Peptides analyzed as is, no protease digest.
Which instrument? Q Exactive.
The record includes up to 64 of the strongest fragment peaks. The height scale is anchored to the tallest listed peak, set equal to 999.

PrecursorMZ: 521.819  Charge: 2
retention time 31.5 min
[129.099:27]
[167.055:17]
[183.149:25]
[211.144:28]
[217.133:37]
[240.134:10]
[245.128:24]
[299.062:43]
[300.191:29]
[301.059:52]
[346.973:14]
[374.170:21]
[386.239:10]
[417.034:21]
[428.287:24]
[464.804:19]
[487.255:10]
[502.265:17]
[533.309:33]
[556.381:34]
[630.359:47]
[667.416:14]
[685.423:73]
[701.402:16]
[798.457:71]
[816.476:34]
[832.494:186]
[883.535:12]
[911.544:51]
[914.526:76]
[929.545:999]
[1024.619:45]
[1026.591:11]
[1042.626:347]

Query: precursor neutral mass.
1041.623 Da; that is (m/z − 1.00728) times 2.

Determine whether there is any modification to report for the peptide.
No modification to report.

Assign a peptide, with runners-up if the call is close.
- IPFEKKPAL, 99%

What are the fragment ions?
a2	183.149
b2	211.144
internal PF-CO	217.133
internal PF	245.128
y3	300.191
internal PFE	374.170
internal EKK	386.239
y4	428.287
b4	487.255
internal PFEK	502.265
internal FEKK	533.309
y5	556.381
internal PFEKK	630.359
y6-H2O	667.416
y6	685.423
y7	832.494
a8	883.535
b8	911.544
y8	929.545
precursor	1042.626